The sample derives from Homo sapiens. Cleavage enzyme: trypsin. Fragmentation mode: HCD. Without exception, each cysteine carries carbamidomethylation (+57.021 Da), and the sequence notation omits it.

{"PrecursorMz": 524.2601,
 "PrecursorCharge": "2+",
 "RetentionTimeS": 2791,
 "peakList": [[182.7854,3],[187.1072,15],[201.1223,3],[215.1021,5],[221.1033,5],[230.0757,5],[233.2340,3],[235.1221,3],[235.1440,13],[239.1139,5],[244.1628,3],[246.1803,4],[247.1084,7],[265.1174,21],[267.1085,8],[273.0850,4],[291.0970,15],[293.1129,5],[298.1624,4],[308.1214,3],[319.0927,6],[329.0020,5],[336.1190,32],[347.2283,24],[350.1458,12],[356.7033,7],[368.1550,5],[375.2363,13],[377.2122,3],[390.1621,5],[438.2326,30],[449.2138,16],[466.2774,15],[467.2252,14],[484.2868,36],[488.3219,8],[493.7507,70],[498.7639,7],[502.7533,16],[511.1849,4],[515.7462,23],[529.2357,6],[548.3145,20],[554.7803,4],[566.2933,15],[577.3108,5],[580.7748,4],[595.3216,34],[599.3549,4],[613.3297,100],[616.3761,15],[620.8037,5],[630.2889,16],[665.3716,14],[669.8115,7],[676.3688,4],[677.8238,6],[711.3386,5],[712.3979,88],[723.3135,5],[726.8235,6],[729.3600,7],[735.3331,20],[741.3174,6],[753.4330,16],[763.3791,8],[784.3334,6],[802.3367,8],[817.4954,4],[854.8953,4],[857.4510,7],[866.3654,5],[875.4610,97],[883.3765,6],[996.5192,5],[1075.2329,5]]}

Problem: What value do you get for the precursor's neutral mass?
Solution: 1046.506 Da, which is the difference m/z − 1.00728 multiplied by 2.

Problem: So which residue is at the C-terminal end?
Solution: K, lysine.

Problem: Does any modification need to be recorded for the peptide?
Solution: Yes, record carbamylation on the N-terminus.

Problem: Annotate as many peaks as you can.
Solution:
ion	m/z
y(2)	246.1803
y(3)	347.2283
y(4)	484.2868
y(5)	613.3297
y(6)	712.3979
y(6)^2	356.7033
y(7)	875.4610
y(7)^2	438.2326
b(2)	336.1190
b(6)	802.3367
y(4)-H2O	466.2774
y(5)-H2O	595.3216
y(5)-H2O^2	298.1624
y(7)-H2O	857.4510
a(2)	308.1214
precursor-NH3^2	515.7462
int(TV)	201.1223
int(HT-H2O)	221.1033
int(HT)	239.1139
int(EH)	267.1085
int(EHT-H2O)	350.1458
int(EHT)	368.1550
int(VEHT)	467.2252
int(YVEH)	529.2357

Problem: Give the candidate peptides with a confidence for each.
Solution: [Carbamyl]-EYVEHTVK
Certainty: very strong, 99%
Lower-ranked matches: none found